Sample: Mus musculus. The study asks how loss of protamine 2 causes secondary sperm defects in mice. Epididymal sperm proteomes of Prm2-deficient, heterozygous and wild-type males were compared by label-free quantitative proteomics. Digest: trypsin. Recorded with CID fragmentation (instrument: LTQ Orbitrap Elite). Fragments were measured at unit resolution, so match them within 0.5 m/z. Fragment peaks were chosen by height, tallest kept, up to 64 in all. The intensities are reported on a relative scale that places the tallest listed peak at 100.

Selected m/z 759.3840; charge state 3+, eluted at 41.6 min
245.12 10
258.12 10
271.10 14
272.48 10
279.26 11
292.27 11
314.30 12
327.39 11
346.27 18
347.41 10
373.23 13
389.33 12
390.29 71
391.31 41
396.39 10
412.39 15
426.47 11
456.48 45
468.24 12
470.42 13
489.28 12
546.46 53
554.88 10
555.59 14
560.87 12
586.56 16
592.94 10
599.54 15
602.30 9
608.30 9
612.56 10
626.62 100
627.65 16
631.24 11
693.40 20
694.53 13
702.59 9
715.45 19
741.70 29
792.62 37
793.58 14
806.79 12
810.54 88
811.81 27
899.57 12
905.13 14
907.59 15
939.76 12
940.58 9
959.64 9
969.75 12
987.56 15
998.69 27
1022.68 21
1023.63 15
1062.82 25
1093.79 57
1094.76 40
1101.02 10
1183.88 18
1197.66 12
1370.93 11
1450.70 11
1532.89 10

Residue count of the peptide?
It has 21 residues.

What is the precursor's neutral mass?
Using (m/z − 1.00728) × 3, the mass is 2275.130 Da.

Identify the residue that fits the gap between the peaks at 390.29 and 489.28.
The separation is 98.99, consistent with valine (V) at residue mass 99.07.

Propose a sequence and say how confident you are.
RVVVTAPSPDAPM[Oxidation]FVM[Oxidation]GVNEK
Confidence: very strong, 99%
Other candidates: none close

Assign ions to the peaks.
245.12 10 ?
258.12 10 ?
271.10 14 ?
272.48 10 ?
279.26 11 ?
292.27 11 ?
314.30 12 ?
327.39 11 a3
346.27 18 ?
347.41 10 ?
373.23 13 y3-NH3
389.33 12 ?
390.29 71 y3
391.31 41 ?
396.39 10 ?
412.39 15 ?
426.47 11 a4
456.48 45 ?
468.24 12 ?
470.42 13 y8++
489.28 12 y4
546.46 53 y5
554.88 10 ?
555.59 14 b5
560.87 12 ?
586.56 16 ?
592.94 10 ?
599.54 15 ?
602.30 9 ?
608.30 9 ?
612.56 10 ?
626.62 100 b6
627.65 16 b6 isotope
631.24 11 ?
693.40 20 y6
694.53 13 ?
702.59 9 ?
715.45 19 ?
741.70 29 ?
792.62 37 y7 or b15++
793.58 14 ?
806.79 12 ?
810.54 88 b8
811.81 27 ?
899.57 12 ?
905.13 14 ?
907.59 15 b9
939.76 12 y8
940.58 9 y8 isotope
959.64 9 ?
969.75 12 ?
987.56 15 ?
998.69 27 ?
1022.68 21 b10
1023.63 15 b10 isotope
1062.82 25 ?
1093.79 57 b11
1094.76 40 b11 isotope
1101.02 10 ?
1183.88 18 ?
1197.66 12 ?
1370.93 11 ?
1450.70 11 ?
1532.89 10 ?

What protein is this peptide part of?
Glyceraldehyde-3-phosphate dehydrogenase, testis-specific (Gapdhs, Q64467), residues 221 to 241.